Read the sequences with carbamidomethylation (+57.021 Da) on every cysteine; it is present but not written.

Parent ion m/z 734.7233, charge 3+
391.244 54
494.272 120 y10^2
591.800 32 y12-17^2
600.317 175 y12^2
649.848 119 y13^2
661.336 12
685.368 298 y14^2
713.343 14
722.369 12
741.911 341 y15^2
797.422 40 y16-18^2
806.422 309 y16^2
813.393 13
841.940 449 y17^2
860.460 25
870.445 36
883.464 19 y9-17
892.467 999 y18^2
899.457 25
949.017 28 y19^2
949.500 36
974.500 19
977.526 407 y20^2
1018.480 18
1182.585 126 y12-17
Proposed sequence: FTGITAELAVPDSTRGAPAATR
Assignment confidence: high, 90%
Modifications: none
Precursor error: +1.8 ppm
Explained intensity: 93%
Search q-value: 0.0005
Precursor neutral mass: 2201.148 Da
Residues whose order the peaks leave open: F1-T2, P11-D12, S13-R22

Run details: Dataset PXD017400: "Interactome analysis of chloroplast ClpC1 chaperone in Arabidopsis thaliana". Sample organism: Arabidopsis thaliana. Sample details: material: rosette leaf, StrepTactin affinity eluate. The protein sample was treated with trypsin for digestion. Instrument: Q Exactive.